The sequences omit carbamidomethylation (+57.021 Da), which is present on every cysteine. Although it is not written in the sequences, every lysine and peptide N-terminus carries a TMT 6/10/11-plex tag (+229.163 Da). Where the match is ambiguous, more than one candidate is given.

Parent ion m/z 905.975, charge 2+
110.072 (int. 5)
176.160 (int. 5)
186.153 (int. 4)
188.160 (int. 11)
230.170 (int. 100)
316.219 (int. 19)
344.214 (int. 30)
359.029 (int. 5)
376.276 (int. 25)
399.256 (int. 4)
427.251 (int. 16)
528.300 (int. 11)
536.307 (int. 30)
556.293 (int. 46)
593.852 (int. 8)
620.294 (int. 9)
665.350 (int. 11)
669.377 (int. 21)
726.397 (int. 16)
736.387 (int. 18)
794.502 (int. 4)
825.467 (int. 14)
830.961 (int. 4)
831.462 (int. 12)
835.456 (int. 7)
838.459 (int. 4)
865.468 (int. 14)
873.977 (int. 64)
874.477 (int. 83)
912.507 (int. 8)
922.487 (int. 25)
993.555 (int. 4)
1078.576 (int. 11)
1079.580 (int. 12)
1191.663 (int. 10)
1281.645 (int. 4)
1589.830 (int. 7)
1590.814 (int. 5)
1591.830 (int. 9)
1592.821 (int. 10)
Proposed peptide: NM(+15.99)EIGVSVAECK
Certainty: firm
Calculated mass: 1809.9371 Da | Share of listed intensity explained: 82% | Source protein: PALM2-AKAP2 fusion protein (Pakap, O54931) | Location: 196-207 | Observed mass: 1809.935 Da | Order taken from the database: M2-E3, G5-V6
Assignments: {"376.276": "y1", "536.307": "y2", "665.350": "y3", "736.387": "y4", "835.456": "y5", "922.487": "y6", "1078.576": "y8", "1191.663": "y9", "344.214": "b1", "620.294": "b3", "427.251": "b2-CH4SO", "556.293": "b3-CH4SO", "669.377": "b4-CH4SO", "726.397": "b5-CH4SO", "825.467": "b6-CH4SO", "912.507": "b7-CH4SO", "316.219": "a1", "873.977": "prec-CH4SO^2", "230.170": "whole tag", "874.477": "prec-CH4SO^2 13C", "1079.580": "y8 13C"}

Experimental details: Taxon: Mus musculus. Experimental condition: strain: C57BL/6 background; material: tibialis anterior muscle; health: mixed: healthy and Duchenne muscular dystrophy models; multiplexed genotypes: wild type, mdx, mdx52 (3 mice each); fraction: IEF fraction 49. Digestion protease: trypsin. Fragmentation by HCD; spectra measured on Q Exactive.